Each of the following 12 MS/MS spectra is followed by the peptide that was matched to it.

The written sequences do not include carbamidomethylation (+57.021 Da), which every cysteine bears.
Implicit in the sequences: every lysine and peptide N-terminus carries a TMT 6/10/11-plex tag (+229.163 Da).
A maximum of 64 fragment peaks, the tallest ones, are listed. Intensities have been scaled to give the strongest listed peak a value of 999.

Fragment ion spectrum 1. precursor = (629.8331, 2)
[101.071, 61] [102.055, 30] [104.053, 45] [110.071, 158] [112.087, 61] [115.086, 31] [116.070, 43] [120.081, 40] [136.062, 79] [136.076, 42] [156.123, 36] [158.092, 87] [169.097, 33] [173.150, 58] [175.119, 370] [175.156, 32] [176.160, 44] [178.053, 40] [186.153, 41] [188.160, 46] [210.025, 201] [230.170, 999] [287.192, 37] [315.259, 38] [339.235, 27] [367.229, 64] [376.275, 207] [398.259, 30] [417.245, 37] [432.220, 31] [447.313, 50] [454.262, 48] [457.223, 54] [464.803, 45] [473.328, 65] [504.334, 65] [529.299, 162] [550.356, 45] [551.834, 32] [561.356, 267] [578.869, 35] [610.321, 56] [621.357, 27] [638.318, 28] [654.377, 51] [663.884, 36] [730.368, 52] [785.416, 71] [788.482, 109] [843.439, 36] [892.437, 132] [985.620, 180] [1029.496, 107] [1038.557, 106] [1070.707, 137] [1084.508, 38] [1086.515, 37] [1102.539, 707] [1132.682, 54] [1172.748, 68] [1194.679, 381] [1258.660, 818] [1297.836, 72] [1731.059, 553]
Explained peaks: [(104.053, "immonium M"), (110.071, "immonium H"), (112.087, "immonium R-NH3"), (158.092, "y1-NH3"), (175.119, "y1"), (230.170, "tag ion"), (339.235, "a1"), (367.229, "b1"), (454.262, "b2"), (457.223, "y4-NH3"), (654.377, "b4"), (785.416, "b5"), (892.437, "y8"), (1258.660, "precursor")]
Best match: HSISMPAMR - 0.90
Modified residues: only the fixed ones; Mass error: -0.7 ppm; Share of listed intensity explained: 38%

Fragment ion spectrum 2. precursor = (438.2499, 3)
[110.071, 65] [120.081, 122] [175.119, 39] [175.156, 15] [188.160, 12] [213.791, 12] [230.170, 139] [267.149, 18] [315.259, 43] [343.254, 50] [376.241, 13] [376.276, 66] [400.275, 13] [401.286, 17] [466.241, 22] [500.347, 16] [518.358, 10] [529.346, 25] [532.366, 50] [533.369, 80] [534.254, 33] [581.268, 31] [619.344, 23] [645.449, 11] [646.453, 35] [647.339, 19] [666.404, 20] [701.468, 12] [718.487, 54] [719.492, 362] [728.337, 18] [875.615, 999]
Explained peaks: [(110.071, "immonium H"), (175.119, "y1"), (230.170, "tag ion"), (401.286, "y3"), (529.346, "y4"), (534.254, "b3"), (619.344, "a4"), (647.339, "b4"), (666.404, "y5")]
Best match: SCGLHQLLR - 0.90
Modified residues: only the fixed ones; Mass error: -0.4 ppm; Share of listed intensity explained: 16%

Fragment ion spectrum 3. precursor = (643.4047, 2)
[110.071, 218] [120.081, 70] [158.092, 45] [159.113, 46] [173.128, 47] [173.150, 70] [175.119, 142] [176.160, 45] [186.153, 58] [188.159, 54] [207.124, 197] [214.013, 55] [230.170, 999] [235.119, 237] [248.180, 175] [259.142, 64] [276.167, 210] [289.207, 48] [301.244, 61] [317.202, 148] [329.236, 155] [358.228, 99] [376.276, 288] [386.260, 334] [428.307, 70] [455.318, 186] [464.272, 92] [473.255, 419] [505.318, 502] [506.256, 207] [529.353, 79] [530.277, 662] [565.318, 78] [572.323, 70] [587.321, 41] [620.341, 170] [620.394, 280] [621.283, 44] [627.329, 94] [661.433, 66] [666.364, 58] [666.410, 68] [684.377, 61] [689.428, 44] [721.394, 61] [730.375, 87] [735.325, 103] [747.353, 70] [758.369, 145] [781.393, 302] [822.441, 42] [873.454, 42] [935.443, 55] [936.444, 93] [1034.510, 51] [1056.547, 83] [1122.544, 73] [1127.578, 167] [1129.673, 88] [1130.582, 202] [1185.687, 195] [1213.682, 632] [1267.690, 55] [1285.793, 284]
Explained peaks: [(110.071, "immonium H"), (120.081, "immonium F"), (230.170, "tag ion"), (301.244, "a1"), (329.236, "b1"), (376.276, "y1"), (428.307, "b2"), (529.353, "b3"), (620.394, "y3"), (666.410, "b4"), (1285.793, "precursor")]
Best match: VVTHPFK - 0.90
Modified residues: only the fixed ones; Mass error: -0.9 ppm; Share of listed intensity explained: 26%

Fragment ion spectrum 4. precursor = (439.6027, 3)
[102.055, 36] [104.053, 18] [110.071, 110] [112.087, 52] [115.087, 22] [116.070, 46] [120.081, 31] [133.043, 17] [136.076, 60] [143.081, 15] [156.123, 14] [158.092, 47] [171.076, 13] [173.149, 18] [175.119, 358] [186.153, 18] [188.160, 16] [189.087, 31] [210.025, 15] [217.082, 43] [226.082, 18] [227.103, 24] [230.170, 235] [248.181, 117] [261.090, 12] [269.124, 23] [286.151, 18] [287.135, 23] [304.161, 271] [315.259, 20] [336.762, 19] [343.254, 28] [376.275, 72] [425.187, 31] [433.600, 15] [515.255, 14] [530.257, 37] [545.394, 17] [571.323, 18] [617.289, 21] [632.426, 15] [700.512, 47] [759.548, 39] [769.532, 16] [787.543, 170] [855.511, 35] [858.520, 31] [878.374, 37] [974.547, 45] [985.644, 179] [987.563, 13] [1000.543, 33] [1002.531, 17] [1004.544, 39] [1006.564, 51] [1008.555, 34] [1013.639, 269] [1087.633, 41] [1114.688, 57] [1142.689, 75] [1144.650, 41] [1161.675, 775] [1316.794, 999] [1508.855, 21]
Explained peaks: [(102.055, "immonium E"), (112.087, "immonium R-NH3"), (158.092, "y1-NH3"), (175.119, "y1"), (230.170, "tag ion"), (286.151, "y2-H2O"), (287.135, "y2-NH3"), (304.161, "y2"), (315.259, "a1"), (343.254, "b1"), (433.600, "precursor-H2O+++"), (530.257, "y4"), (617.289, "y5"), (700.512, "b2"), (759.548, "a3"), (769.532, "b3-H2O"), (787.543, "b3"), (974.547, "y6"), (985.644, "a5"), (1013.639, "b5"), (1114.688, "a6"), (1142.689, "b6"), (1316.794, "precursor")]
Best match: LKSPEER - 0.98
Modified residues: only the fixed ones; Mass error: -0.2 ppm; Share of listed intensity explained: 60%

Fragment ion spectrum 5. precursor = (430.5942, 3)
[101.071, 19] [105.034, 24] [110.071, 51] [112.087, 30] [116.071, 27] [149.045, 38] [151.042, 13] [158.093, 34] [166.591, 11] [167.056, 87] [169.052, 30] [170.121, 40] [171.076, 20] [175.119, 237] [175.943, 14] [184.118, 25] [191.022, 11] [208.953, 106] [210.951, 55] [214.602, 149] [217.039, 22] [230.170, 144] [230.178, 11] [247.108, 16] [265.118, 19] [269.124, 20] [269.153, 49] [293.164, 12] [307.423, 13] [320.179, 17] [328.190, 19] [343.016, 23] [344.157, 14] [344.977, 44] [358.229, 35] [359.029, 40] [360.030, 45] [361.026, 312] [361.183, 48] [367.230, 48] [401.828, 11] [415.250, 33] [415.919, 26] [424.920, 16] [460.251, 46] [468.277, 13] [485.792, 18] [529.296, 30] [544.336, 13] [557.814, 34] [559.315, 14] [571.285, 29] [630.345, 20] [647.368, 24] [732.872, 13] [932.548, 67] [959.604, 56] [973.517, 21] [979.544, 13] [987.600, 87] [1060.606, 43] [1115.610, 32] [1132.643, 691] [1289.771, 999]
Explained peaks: [(101.071, "immonium Q"), (112.087, "immonium R-NH3"), (158.093, "y1-NH3"), (175.119, "y1"), (230.170, "tag ion"), (358.229, "b1"), (415.250, "b2"), (424.920, "precursor-NH3+++"), (485.792, "b5-NH3++"), (529.296, "b3"), (630.345, "b4"), (932.548, "y6"), (959.604, "a5"), (987.600, "b5"), (1289.771, "precursor")]
Best match: QGNTKQR - 0.90
Modified residues: only the fixed ones; Mass error: -0.7 ppm; Share of listed intensity explained: 42%

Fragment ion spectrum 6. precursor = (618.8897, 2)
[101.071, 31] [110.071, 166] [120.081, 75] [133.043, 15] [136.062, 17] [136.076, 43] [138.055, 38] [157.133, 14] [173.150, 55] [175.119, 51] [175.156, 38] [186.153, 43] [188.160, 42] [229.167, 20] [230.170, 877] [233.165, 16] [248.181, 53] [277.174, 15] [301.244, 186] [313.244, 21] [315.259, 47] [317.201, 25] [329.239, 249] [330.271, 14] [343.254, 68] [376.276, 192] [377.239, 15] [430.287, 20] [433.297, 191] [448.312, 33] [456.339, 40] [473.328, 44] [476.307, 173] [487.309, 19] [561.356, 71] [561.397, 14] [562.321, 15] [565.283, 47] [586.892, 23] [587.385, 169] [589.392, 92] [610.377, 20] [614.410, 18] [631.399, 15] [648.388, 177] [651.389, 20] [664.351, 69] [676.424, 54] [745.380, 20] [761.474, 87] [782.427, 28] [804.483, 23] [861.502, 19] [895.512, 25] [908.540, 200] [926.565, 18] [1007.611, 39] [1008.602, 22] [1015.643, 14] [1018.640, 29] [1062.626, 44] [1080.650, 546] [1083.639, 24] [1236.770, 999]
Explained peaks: [(101.071, "immonium Q"), (120.081, "immonium F"), (230.170, "tag ion"), (301.244, "a1"), (329.239, "b1"), (376.276, "y1"), (433.297, "y2"), (448.312, "a2"), (476.307, "b2"), (561.356, "y3"), (561.397, "a3"), (589.392, "b3"), (610.377, "precursor-NH3++"), (648.388, "y4"), (676.424, "b4"), (761.474, "y5"), (804.483, "b5"), (861.502, "b6"), (908.540, "y6"), (1236.770, "precursor")]
Best match: VFLSQGK - 0.99
Modified residues: only the fixed ones; Mass error: +0.4 ppm; Share of listed intensity explained: 64%

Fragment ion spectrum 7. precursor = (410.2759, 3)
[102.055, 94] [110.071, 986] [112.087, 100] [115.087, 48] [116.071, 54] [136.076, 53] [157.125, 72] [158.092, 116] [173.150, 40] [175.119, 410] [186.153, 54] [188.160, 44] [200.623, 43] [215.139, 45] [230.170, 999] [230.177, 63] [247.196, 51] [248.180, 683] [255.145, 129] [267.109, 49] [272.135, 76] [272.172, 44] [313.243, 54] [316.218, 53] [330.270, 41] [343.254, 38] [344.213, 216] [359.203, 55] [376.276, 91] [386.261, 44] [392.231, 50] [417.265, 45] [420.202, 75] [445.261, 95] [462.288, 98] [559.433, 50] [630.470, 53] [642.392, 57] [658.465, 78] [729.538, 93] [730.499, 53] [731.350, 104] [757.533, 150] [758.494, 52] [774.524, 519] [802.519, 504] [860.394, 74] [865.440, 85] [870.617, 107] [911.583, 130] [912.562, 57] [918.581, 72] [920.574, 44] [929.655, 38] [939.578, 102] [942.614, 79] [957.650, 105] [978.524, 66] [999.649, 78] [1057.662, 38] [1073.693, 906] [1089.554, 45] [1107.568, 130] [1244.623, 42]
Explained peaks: [(112.087, "immonium R-NH3"), (158.092, "y1-NH3"), (175.119, "y1"), (230.170, "tag ion"), (255.145, "y2-NH3"), (272.172, "y2"), (359.203, "y3"), (559.433, "a1"), (630.470, "a2"), (642.392, "y6"), (658.465, "b2"), (729.538, "a3"), (757.533, "b3"), (870.617, "b4"), (929.655, "a5"), (957.650, "b5")]
Best match: KAVLSPR - 0.99
Modified residues: only the fixed ones; Mass error: -0.8 ppm; Share of listed intensity explained: 28%

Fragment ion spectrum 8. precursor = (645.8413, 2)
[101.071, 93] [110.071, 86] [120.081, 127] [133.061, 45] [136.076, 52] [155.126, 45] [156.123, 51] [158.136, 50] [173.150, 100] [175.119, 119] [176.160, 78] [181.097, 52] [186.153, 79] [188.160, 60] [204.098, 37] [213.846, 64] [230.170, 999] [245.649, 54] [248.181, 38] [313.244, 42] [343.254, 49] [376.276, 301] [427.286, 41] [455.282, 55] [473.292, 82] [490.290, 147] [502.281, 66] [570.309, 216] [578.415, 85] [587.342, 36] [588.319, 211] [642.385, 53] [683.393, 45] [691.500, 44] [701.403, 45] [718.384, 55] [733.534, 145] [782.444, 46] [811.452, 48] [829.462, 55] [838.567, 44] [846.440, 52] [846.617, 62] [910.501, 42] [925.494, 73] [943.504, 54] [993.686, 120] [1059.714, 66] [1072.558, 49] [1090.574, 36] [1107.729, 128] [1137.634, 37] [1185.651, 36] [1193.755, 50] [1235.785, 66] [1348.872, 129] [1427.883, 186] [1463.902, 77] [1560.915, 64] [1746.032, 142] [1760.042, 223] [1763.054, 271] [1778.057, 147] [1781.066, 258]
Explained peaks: [(101.071, "immonium Q"), (133.061, "y1"), (204.098, "y2"), (230.170, "tag ion"), (343.254, "b1"), (490.290, "b2"), (587.342, "b3"), (718.384, "b4"), (782.444, "b5-CH4SO"), (846.440, "b5"), (910.501, "b6-CH4SO")]
Best match: LM[Oxidation]PMQQIAN - 0.90
Modified residues: oxidation on M2; Mass error: +0.4 ppm; Share of listed intensity explained: 25%

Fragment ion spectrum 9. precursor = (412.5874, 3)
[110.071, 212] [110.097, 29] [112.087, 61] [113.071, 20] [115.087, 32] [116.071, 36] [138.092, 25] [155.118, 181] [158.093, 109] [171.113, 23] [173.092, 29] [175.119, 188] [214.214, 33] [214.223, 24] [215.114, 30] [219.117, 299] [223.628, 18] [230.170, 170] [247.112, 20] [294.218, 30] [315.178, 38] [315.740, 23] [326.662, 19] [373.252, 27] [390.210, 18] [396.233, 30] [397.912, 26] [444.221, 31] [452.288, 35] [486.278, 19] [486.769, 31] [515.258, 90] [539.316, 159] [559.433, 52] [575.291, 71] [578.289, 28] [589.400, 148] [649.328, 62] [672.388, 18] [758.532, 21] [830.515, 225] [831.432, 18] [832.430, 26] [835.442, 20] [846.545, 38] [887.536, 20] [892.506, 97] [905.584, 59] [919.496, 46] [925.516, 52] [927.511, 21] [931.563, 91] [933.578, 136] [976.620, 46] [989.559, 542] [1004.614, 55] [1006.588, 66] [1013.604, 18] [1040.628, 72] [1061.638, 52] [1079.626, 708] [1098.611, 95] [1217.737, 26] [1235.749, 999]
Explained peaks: [(112.087, "immonium R-NH3"), (158.093, "y1-NH3"), (175.119, "y1"), (215.114, "y2-NH3"), (230.170, "tag ion"), (294.218, "b1++"), (373.252, "b3++"), (390.210, "y4"), (559.433, "a1"), (578.289, "y6"), (649.328, "y7"), (846.545, "b4"), (905.584, "a5"), (933.578, "b5"), (976.620, "a6"), (1004.614, "b6"), (1061.638, "b7"), (1235.749, "precursor")]
Best match: KASTSAGR - 0.90
Modified residues: only the fixed ones; Mass error: +0.4 ppm; Share of listed intensity explained: 36%

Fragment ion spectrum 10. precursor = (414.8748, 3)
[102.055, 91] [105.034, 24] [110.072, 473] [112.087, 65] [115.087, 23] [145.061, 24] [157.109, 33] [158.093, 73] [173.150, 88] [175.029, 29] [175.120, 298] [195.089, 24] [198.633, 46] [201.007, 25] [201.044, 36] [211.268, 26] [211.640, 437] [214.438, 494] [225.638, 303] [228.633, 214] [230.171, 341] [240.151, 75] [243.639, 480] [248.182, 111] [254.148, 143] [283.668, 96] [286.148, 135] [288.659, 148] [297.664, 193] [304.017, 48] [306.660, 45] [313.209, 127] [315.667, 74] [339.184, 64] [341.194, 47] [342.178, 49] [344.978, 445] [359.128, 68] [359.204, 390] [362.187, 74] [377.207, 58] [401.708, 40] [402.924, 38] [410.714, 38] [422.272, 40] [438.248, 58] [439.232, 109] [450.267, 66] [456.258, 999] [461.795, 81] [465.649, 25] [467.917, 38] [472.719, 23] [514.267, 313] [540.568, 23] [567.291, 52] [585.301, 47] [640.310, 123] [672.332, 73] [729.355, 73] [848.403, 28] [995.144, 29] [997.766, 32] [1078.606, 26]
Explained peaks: [(102.055, "immonium E"), (110.072, "immonium H"), (112.087, "immonium R-NH3"), (145.061, "internal GS"), (157.109, "y1-H2O"), (158.093, "y1-NH3"), (175.120, "y1"), (195.089, "internal HG"), (228.633, "y4++"), (230.171, "tag ion"), (286.148, "b3++"), (341.194, "y3-H2O"), (342.178, "y3-NH3"), (359.204, "y3"), (377.207, "b1"), (438.248, "y4-H2O"), (439.232, "y4-NH3"), (450.267, "b2-CH4SO"), (456.258, "y4"), (514.267, "b2"), (567.291, "y5-H2O"), (585.301, "y5"), (640.310, "b4-H2O"), (672.332, "y6"), (729.355, "y7"), (848.403, "y8-H2O")]
Best match: M[Oxidation]HGSEPPSR - 0.99
Modified residues: oxidation on M1; Mass error: +0.0 ppm; Share of listed intensity explained: 51%

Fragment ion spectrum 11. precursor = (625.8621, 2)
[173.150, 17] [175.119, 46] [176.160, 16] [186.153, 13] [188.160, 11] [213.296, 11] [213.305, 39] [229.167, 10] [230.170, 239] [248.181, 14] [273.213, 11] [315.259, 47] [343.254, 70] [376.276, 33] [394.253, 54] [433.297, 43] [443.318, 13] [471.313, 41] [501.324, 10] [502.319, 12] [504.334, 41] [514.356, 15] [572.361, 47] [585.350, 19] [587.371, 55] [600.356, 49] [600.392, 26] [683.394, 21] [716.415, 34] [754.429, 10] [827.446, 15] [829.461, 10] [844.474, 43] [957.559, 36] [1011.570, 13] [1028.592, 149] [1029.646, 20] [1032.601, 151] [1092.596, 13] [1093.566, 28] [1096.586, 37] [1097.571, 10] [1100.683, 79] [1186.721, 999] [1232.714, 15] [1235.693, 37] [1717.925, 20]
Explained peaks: [(230.170, "tag ion"), (315.259, "a1"), (343.254, "b1"), (376.276, "y1"), (433.297, "y2"), (443.318, "a2"), (471.313, "b2"), (504.334, "y3"), (572.361, "a3"), (587.371, "y4-CH4SO"), (600.356, "b3"), (683.394, "b4-CH4SO"), (716.415, "y5-CH4SO"), (754.429, "b5-CH4SO"), (844.474, "y6-CH4SO")]
Best match: LQEM[Oxidation]AGK - 0.90
Modified residues: oxidation on M4; Mass error: -0.8 ppm; Share of listed intensity explained: 29%

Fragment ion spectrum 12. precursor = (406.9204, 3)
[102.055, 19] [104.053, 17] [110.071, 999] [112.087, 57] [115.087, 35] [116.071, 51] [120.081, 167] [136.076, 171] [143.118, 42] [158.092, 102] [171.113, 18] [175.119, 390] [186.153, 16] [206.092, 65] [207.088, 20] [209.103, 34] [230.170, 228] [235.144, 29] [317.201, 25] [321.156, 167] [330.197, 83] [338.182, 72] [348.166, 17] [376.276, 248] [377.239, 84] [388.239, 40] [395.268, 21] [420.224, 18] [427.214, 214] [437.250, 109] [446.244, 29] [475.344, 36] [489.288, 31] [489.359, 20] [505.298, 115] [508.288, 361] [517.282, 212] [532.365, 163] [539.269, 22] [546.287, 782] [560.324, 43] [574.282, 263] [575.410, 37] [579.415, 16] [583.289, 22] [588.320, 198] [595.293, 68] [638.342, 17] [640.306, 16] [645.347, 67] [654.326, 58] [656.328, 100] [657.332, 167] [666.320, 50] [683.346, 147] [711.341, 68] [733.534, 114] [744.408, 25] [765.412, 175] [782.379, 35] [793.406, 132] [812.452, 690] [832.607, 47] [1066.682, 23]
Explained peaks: [(102.055, "immonium E"), (230.170, "tag ion"), (317.201, "b1"), (376.276, "y1"), (388.239, "b2"), (475.344, "y2"), (489.288, "a3"), (517.282, "b3"), (532.365, "y3"), (560.324, "a4"), (588.320, "b4"), (744.408, "b6")]
Best match: SAEAVGVK - 0.90
Modified residues: only the fixed ones; Mass error: +0.7 ppm; Share of listed intensity explained: 16%

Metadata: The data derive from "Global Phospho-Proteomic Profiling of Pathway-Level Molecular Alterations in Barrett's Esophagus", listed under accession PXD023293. Biological source: Homo sapiens. Enzymatic digestion was performed using trypsin. Mass spectrometer: Q Exactive HF-X. These are deconvoluted peaks, so an ion of higher charge, the precursor included, can appear at its 1+ m/z.